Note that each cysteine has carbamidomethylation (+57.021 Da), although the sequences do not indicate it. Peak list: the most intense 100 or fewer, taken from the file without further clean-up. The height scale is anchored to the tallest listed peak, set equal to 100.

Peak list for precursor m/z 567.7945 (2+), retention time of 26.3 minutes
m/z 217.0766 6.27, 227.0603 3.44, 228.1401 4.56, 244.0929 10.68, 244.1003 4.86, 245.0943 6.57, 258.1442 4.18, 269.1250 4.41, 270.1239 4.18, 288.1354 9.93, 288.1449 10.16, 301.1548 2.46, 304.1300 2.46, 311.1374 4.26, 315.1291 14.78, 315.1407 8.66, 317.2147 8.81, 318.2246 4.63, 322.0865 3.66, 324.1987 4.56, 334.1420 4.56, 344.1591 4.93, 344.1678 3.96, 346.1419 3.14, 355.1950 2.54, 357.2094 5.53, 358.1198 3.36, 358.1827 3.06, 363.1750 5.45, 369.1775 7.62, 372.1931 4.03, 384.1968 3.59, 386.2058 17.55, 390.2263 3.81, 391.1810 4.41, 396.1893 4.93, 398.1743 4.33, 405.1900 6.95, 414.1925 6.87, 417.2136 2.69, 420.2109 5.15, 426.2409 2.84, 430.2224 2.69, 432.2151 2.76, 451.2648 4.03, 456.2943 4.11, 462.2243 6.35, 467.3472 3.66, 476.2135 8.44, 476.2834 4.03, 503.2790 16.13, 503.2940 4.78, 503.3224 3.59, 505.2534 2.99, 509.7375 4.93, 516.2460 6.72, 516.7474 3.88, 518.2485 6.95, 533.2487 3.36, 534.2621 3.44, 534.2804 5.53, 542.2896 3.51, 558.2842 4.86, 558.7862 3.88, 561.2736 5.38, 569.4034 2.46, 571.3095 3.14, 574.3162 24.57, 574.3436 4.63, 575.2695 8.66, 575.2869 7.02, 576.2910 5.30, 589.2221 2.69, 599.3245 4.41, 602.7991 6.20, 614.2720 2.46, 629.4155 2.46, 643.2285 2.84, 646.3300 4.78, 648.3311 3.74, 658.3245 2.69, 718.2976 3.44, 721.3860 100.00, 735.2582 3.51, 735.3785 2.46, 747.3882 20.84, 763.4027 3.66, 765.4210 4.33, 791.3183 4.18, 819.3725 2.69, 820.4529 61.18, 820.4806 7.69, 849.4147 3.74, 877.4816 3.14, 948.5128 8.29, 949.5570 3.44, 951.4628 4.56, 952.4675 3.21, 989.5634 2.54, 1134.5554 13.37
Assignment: ADGAVFAADAVK (0.99)
Mods: none; Molecular formula: C50H79N13O17; Calculated monoisotopic mass: 1133.5717 Da; Share of listed intensity explained: 38%; Cleavages seen: 7 of 11; Protein match: UDP-N-acetylmuramoyl-L-alanyl-D-glutamate--2,6-diaminopimelate ligase (murE, Q57C73); Protein positions: 46-57; Taxon: Brucella abortus; Observed mass: 1133.574 Da; Order not fixed by the main ion series: A1-D2, A8-D9, A10-K12
Matched peaks: [(721.3860, "y(7)"), (820.4529, "y(8)"), (574.3162, "y(6)"), (503.2790, "y(5)"), (315.1291, "b(4)"), (244.0929, "b(3)"), (317.2147, "y(3)"), (948.5128, "y(10)"), (414.1925, "b(5)"), (561.2736, "b(6)"), (396.1893, "b(5)-H2O")]

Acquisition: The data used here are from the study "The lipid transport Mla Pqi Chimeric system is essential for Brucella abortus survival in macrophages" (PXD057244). The specimen is from Brucella abortus. Sample details: material: cell lysate; extract: Strep-tag affinity pull-down of MpcA (MagStrep XT beads). enzyme=trypsin. The mass spectrometer was timsTOF Pro.